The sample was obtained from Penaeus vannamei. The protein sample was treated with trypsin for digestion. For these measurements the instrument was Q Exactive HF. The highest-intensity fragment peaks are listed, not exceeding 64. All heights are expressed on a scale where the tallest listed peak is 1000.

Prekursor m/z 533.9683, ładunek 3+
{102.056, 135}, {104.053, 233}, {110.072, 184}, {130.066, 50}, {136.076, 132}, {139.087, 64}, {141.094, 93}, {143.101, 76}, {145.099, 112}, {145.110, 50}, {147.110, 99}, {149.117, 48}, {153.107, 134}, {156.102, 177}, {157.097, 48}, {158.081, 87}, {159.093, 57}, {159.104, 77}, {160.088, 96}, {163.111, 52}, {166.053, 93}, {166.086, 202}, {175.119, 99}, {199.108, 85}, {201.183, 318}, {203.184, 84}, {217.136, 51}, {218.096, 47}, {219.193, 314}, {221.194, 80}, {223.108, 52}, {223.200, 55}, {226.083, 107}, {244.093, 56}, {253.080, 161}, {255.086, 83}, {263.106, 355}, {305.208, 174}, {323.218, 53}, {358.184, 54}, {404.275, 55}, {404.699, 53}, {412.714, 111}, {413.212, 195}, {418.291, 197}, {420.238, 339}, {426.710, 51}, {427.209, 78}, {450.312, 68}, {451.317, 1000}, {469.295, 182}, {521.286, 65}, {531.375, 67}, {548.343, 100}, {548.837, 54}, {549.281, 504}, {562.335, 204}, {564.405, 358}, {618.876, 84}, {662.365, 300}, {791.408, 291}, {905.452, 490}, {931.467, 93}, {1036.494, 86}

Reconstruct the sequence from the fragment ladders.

The precursor at m/z 533.9683 with charge 3+ has a neutral mass of 1598.883 Da.

Stepping through the b ions from the N-terminus, beginning from a proton (1.007):
b1 420.238: +419.231 = D with the terminal +304.21
b2 549.281: +129.043 = E
b3 662.365: +113.084 = L/I
b4 791.408: +129.043 = E
b5 905.452: +114.044 = N
b6 1036.494: +131.042 = M
What is left from the last b ion to MH+ less water: 545.39 = possibly K(+304.21) + L/I

Putting the steps together: (+304.21)-DELENM[545.39 Da]. This is not a full sequence. Mass does not tell L from I, so L stands for either.

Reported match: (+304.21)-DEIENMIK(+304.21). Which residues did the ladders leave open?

545.39: IK(+304.21), 545.384 by calculation
Total: 1598.880 Da calculated, 1598.883 Da from the precursor.

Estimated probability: 0.99
Annotation: 451.317 y1 +K(+304.21); 564.405 y2 +I; 420.238 b1 +(+304.21)-D; 549.281 b2 +E; 662.365 b3 +I; 791.408 b4 +E; 905.452 b5 +N; 1036.494 b6 +M; 521.286 a2; 102.056 immonium E; 104.053 immonium M